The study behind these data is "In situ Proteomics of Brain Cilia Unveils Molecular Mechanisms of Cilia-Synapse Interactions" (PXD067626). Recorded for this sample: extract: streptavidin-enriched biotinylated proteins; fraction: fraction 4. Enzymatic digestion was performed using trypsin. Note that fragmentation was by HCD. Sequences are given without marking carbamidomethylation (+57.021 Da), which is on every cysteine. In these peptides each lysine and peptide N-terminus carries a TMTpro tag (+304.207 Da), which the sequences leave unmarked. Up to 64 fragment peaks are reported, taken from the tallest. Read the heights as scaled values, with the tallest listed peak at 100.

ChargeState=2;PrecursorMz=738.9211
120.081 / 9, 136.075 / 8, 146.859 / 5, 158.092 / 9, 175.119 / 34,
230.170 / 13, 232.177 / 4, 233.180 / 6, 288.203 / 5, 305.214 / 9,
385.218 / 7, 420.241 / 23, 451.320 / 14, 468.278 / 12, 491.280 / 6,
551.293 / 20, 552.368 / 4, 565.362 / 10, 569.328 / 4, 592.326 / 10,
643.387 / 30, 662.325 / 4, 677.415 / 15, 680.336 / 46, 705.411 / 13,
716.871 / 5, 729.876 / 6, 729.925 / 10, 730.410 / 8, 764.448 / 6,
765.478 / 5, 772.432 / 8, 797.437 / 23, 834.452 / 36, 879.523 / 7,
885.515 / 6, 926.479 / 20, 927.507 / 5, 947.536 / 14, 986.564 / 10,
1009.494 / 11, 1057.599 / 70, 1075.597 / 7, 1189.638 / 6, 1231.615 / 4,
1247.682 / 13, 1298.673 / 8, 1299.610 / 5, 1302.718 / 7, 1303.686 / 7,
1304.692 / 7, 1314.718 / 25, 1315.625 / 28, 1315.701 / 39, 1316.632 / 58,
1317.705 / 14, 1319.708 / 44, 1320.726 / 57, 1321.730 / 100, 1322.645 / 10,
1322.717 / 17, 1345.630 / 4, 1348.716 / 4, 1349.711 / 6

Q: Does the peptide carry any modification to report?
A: The answer is no.

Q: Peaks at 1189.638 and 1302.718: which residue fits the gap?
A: With a residue mass of 113.084, leucine or isoleucine (L/I) matches the gap of 113.080.

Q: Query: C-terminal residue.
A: Arginine [R].

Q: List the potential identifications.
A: DATLEIQNLR, 99%

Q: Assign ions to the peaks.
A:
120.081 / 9 [unknown], 136.075 / 8 [unknown], 146.859 / 5 [unknown], 158.092 / 9 [y1-17], 175.119 / 34 [y1],
230.170 / 13 [unknown], 232.177 / 4 [unknown], 233.180 / 6 [unknown], 288.203 / 5 [y2], 305.214 / 9 [cleaved tag],
385.218 / 7 [y3-17], 420.241 / 23 [b1], 451.320 / 14 [unknown], 468.278 / 12 [unknown], 491.280 / 6 [b2],
551.293 / 20 [unknown], 552.368 / 4 [unknown], 565.362 / 10 [unknown], 569.328 / 4 [unknown], 592.326 / 10 [b3],
643.387 / 30 [y5], 662.325 / 4 [unknown], 677.415 / 15 [a4], 680.336 / 46 [unknown], 705.411 / 13 [b4],
716.871 / 5 [unknown], 729.876 / 6 [unknown], 729.925 / 10 [unknown], 730.410 / 8 [prec-17^2+], 764.448 / 6 [unknown],
765.478 / 5 [unknown], 772.432 / 8 [y6], 797.437 / 23 [unknown], 834.452 / 36 [b5], 879.523 / 7 [unknown],
885.515 / 6 [y7], 926.479 / 20 [unknown], 927.507 / 5 [unknown], 947.536 / 14 [b6], 986.564 / 10 [y8],
1009.494 / 11 [unknown], 1057.599 / 70 [y9], 1075.597 / 7 [b7], 1189.638 / 6 [b8], 1231.615 / 4 [unknown],
1247.682 / 13 [unknown], 1298.673 / 8 [unknown], 1299.610 / 5 [unknown], 1302.718 / 7 [b9], 1303.686 / 7 [unknown],
1304.692 / 7 [unknown], 1314.718 / 25 [unknown], 1315.625 / 28 [unknown], 1315.701 / 39 [unknown], 1316.632 / 58 [unknown],
1317.705 / 14 [unknown], 1319.708 / 44 [unknown], 1320.726 / 57 [unknown], 1321.730 / 100 [unknown], 1322.645 / 10 [unknown],
1322.717 / 17 [unknown], 1345.630 / 4 [unknown], 1348.716 / 4 [unknown], 1349.711 / 6 [unknown]